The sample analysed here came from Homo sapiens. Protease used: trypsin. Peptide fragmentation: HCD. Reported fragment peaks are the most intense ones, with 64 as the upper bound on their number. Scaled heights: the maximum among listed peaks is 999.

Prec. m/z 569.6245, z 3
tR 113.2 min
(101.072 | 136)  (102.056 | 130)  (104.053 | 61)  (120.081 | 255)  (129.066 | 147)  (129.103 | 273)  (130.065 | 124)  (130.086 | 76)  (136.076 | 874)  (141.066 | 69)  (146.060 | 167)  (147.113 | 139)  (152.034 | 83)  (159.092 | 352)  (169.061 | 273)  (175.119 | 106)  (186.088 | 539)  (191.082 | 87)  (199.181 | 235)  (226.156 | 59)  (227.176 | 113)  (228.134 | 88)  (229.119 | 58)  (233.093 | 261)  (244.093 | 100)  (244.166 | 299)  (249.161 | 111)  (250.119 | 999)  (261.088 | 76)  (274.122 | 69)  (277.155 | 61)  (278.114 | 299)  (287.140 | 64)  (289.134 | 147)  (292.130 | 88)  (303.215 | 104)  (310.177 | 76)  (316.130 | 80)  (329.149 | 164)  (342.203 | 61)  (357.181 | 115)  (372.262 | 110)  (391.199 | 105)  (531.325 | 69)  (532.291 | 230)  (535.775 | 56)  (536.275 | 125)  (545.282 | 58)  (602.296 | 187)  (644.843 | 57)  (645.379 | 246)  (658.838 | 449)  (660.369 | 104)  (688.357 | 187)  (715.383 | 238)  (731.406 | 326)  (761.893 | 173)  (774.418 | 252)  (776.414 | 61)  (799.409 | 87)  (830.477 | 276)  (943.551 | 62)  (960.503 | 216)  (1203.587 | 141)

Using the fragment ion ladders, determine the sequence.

At charge 3+, a precursor m/z of 569.6245 gives a neutral mass of 1705.852 Da.

For the y series, read from the C-terminus and start from water plus a proton (19.018):
y1 147.113: +128.095 = K
y2 244.166: +97.053 = P
y3 372.262: +128.096 = K
y4 532.291: +160.029 = C(+57.02)
y5 645.379: +113.088 = L/I
y6 774.418: +129.039 = E
y7 960.503: +186.085 = W
y9 1203.587: +243.084 = possibly D + Q, or E + N, or G + W
Whole peptide (MH+) minus the last y ion: 503.27 = an open gap

Start at 1.007 (a proton) and follow the b series from the N-terminus:
b2 278.114: +277.107 = possibly N + Y
b3 391.199: +113.085 = L/I

Joining the ladders at b 391.199 and y 1203.587: 113.08 = L/I

Combined: [277.107]LL[243.084]WELC(+57.02)KPK. These steps give only the mass of each gap. I and L are not distinguished.

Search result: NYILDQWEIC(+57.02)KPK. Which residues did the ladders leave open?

The gap of 277.107 is NY, calculated 277.106.
The gap of 243.084 is DQ, calculated 243.086.
Its calculated mass is 1705.850 Da, and the precursor gives 1705.852.

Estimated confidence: very strong
Ion assignments: 250.119 a2, 136.076 imm(Y), 658.838 y10(2+), 159.092 imm(W), 278.114 b2, 244.166 y2, 129.103 y1-H2O, 774.418 y6, 645.379 y5, 715.383 y11(2+), 199.181 int IL-CO, 532.291 y4, 960.503 y7, 602.296 y9(2+), 289.134 int C(+57.02)K, 1203.587 y9, 147.113 y1, 101.072 imm(Q), 102.056 imm(E), 536.275 y8-NH3(2+), 227.176 int IL, 249.161 int YI-CO, 372.262 y3, 391.199 b3, 244.093 int DQ, 316.130 int WE, 261.088 b2-NH3, 130.086 y1-NH3, 274.122 int IC(+57.02), 277.155 int YI, 342.203 int ILD, 226.156 y2-H2O, 229.119 int LD, 535.775 y8-H2O(2+)